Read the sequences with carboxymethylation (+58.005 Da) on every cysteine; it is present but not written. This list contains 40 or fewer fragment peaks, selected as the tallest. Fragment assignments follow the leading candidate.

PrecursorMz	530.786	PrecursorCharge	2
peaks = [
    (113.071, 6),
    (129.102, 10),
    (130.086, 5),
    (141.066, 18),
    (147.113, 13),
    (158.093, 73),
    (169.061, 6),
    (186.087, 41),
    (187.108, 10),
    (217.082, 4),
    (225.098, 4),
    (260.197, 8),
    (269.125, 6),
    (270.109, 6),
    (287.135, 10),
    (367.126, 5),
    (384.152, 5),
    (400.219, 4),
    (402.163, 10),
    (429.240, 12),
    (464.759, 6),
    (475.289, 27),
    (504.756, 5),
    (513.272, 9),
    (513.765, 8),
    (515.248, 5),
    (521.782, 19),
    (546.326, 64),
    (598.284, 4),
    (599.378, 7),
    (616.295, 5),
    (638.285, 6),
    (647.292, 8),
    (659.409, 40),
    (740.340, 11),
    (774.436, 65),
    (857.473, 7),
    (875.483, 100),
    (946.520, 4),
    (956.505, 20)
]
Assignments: 129.10 y1-18, 130.09 y1-17, 147.11 y1, 158.09 a2, 169.06 b2-17, 186.09 b2, 217.08 int(TD), 260.20 y2, 269.13 b3-18, 270.11 b3-17, 287.14 b3, 384.15 b4-18, 400.22 int(IASQ), 402.16 b4, 429.24 y8-18(2+), 464.76 y9-18(2+), 475.29 y4, 515.25 b5, 521.78 precursor-18(2+), 546.33 y5, 659.41 y6, 774.44 y7, 857.47 y8-18, 875.48 y8, 946.52 y9
Proposed peptide: NATDIASQIK (99%)
Modifications: none; Intensity explained: 81%; Precursor neutral mass: 1059.557 Da

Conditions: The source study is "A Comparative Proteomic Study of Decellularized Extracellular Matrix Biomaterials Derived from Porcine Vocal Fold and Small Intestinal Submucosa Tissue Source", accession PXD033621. Source species: Sus scrofa. The sample: material: vocal fold; treatment: native (not decellularized). Protein digestion was performed with trypsin. Measurements were performed with Orbitrap Fusion as the instrument.